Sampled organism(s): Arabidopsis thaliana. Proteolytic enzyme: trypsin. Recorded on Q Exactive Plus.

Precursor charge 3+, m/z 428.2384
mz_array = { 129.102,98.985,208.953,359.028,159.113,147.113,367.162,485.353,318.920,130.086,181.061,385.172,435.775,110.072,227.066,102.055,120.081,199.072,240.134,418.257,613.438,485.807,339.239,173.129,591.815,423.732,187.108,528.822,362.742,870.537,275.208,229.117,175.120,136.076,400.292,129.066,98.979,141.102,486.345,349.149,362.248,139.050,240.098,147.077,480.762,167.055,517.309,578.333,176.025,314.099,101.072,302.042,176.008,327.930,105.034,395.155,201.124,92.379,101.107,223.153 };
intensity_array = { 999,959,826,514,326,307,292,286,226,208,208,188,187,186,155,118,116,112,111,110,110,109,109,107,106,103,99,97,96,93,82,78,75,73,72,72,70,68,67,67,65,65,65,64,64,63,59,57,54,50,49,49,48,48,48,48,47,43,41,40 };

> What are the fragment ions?
101.072: imm Q
101.107: imm K
102.055: imm E
129.102: y1-H2O
130.086: y1-NH3
147.113: y1
199.072: a2
227.066: b2
275.208: y2
314.099: b3
362.742: y6-NH3++
395.155: b4-H2O
435.775: y7++
528.822: y9++
613.438: y5
870.537: y7

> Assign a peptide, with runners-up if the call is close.
[Gln->pyro-Glu]-QDSVEQKPLKK (prob. 99%)

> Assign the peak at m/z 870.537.
Assignment for m/z 870.537: y7, i.e. the last 7 residues (EQKPLKK), charge 1+.

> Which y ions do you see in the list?
y1, y2, y5, y7 and y9.